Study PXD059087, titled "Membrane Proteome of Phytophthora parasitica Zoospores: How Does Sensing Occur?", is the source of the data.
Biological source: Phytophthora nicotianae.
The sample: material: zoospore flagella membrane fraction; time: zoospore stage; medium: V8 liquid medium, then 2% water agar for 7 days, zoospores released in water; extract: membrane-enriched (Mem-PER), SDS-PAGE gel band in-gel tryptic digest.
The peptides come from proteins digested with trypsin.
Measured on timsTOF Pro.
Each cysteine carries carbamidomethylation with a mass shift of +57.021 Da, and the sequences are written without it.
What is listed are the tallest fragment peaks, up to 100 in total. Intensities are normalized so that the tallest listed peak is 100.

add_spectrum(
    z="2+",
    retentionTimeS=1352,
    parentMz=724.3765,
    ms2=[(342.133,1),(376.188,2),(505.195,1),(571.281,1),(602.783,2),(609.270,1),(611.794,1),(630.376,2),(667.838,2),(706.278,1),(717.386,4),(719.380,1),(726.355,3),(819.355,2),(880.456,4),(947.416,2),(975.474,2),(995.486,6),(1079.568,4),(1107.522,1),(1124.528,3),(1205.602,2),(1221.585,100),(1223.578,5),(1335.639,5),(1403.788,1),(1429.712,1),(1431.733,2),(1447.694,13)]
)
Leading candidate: LLPEDYSNLQQK
Reliability: very strong
Could also be: none close
Calculated mass: 1446.7355 Da | Precursor mass error: +2.1 ppm | Matched intensity: 70% | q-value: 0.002 | Observed mass: 1446.738 Da | Cleavage: one end was not made by the enzyme | Residues whose order the peaks leave open: S7-K12
Interpreted peaks:
  342.133 internal PED
  505.195 internal PEDY
  602.783 y10-17^2
  667.838 y11^2
  717.386 y6
  880.456 y7
  995.486 y8
  1124.528 y9
  1221.585 y10